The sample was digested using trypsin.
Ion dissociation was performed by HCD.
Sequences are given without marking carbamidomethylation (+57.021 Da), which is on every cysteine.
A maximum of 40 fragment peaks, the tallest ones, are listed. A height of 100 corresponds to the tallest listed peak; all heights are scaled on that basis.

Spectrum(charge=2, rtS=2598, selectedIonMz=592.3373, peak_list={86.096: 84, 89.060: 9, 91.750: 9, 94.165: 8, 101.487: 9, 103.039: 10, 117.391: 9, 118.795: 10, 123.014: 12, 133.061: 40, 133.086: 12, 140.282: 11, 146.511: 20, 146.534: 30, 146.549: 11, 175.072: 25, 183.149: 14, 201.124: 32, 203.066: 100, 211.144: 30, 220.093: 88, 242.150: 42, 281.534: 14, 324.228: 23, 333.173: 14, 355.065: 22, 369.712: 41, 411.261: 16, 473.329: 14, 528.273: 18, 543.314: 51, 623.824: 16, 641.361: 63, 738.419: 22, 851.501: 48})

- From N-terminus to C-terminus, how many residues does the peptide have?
  A total of 11 residues.

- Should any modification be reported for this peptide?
  None to report.

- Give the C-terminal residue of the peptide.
  The residue is asparagine (N).

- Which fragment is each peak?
  y1 +N 133.061; y2 +S 220.093; y3 +L 333.173; y5 +PL 543.314; b2 +LQ 242.150; b5 +QAS 528.273; b6 +L 641.361; b7 +P 738.419; b8 +L 851.501; y2-17 203.066; LP-28 internal 183.149; SL internal 201.124; LP internal 211.144; LPL internal 324.228; SLPL internal 411.261; imm L/I 86.096

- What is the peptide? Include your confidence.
  LQQASLPLLSN
Match confidence: 99%

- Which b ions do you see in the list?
  b2, b5, b6, b7 and b8.

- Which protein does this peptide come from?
  Chymotrypsinogen A (P00766, Bos taurus), residues 155 to 165; it is shared, with other genes numbering 1.